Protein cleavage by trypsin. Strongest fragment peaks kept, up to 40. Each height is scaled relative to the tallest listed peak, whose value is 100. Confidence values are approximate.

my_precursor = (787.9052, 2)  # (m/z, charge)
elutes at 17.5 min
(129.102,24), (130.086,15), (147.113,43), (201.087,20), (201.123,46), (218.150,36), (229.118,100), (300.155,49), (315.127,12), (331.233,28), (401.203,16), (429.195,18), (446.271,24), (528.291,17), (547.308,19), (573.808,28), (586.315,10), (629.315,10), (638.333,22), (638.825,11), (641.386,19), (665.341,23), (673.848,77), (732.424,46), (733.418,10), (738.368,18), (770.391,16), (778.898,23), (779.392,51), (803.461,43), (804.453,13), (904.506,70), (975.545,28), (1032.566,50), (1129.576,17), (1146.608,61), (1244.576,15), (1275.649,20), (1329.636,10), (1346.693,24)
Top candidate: VEAENGATAGKTDLAK 99%
PTMs: none | Elemental formula: C65H111N19O26 | Calculated monoisotopic mass: 1573.7948 Da | Precursor error: +0.7 ppm | Cleavages seen: 13 of 15 | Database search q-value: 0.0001 | Precursor neutral mass: 1573.796 Da | Order taken from the database: G10-K11, T12-D13
Fragment annotation:
m/z 147.113: y_1 +K
m/z 218.150: y_2 +A
m/z 331.233: y_3 +L
m/z 547.308: y_5 +TD
m/z 732.424: y_7 +GK
m/z 803.461: y_8 +A
m/z 904.506: y_9 +T
m/z 975.545: y_10 +A
m/z 1032.566: y_11 +G
m/z 1146.608: y_12 +N
m/z 573.808: y_12^2+
m/z 1275.649: y_13 +E
m/z 638.333: y_13^2+
m/z 1346.693: y_14 +A
m/z 673.848: y_14^2+
m/z 738.368: y_15^2+ +E
m/z 229.118: b_2 +VE
m/z 300.155: b_3 +A
m/z 429.195: b_4 +E
m/z 1244.576: b_13
m/z 129.102: y_1-H2O
m/z 130.086: y_1-NH3
m/z 1129.576: y_12-NH3
m/z 665.341: y_14-NH3^2+
m/z 201.123: a_2
m/z 401.203: a_4
m/z 778.898: precursor-H2O^2+
m/z 779.392: precursor-NH3^2+
m/z 201.087: internal EA
m/z 315.127: internal AEN